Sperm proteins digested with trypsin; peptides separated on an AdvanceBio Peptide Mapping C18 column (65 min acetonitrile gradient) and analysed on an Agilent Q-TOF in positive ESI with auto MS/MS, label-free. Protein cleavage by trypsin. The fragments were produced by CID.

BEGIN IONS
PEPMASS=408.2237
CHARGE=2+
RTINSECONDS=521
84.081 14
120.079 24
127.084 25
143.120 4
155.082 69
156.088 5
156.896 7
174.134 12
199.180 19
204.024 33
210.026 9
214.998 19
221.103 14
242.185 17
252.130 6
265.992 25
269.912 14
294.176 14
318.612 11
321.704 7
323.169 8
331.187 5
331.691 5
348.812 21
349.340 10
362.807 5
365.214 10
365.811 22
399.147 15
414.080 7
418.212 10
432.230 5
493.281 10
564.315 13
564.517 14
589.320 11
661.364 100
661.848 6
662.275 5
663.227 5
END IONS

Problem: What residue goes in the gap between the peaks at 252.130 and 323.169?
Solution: The step is 71.039; alanine (A) has residue mass 71.037 and matches it.

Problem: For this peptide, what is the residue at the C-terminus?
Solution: Lysine, symbol K.

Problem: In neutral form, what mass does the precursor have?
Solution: Neutral mass: 814.433 Da; formula: (m/z − 1.00728) × 2.

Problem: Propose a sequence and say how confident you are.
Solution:
  GPPAAGAFK 95%

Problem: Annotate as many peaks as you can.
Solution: {"84.08": "imm. K-NH3", "120.08": "imm. F", "155.08": "b2", "252.13": "b3", "294.18": "y2", "323.17": "b4", "331.19": "y7^2", "365.21": "y3", "493.28": "y5", "564.32": "y6", "661.36": "y7"}